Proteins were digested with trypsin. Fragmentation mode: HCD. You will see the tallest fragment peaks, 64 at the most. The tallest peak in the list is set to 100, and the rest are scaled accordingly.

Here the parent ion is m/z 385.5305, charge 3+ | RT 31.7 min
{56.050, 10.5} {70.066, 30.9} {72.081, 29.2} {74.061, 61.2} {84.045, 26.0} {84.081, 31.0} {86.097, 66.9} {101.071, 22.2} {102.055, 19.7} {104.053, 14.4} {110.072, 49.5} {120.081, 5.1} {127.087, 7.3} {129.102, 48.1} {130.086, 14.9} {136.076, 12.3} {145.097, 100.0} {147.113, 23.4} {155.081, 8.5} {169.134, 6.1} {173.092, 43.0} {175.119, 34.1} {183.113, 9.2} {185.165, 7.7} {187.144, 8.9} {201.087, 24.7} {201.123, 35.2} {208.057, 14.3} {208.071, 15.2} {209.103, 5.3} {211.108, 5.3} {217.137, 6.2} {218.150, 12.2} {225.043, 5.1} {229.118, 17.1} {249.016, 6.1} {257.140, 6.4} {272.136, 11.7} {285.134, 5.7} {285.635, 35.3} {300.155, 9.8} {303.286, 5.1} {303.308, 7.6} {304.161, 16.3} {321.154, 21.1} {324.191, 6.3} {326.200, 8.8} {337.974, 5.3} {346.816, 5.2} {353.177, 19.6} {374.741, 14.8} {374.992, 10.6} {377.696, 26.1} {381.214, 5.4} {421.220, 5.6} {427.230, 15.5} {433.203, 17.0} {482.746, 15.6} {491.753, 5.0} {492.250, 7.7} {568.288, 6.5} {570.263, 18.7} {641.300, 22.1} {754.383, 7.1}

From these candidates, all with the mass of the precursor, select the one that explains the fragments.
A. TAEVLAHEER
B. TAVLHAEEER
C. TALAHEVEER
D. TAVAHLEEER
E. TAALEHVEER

The answer is A. In terms of matched b and y ions, the counts are 12 for A, 5 for B, 5 for C, 5 for D and 5 for E.

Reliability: confident, 99%
Annotation: 175.12 [y(1)] | 304.16 [y(2)] | 433.20 [y(3)] | 570.26 [y(4)] | 285.64 [y(4)++] | 641.30 [y(5)] | 321.15 [y(5)++] | 754.38 [y(6)] | 377.70 [y(6)++] | 427.23 [y(7)++] | 491.75 [y(8)++] | 173.09 [b(2)] | 482.75 [y(8)-H2O++] | 155.08 [b(2)-H2O] | 74.06 [a(1)] | 145.10 [a(2)] | 201.09 [internal AE] | 201.12 [internal EV-CO] | 209.10 [internal AH] | 211.11 [internal EV-H2O] | 229.12 [internal EV] | 300.16 [internal AEV] | 72.08 [imm(V)] | 84.05 [imm(E-H2O)] | 86.10 [imm(L/I)] | 102.06 [imm(E)] | 110.07 [imm(H)]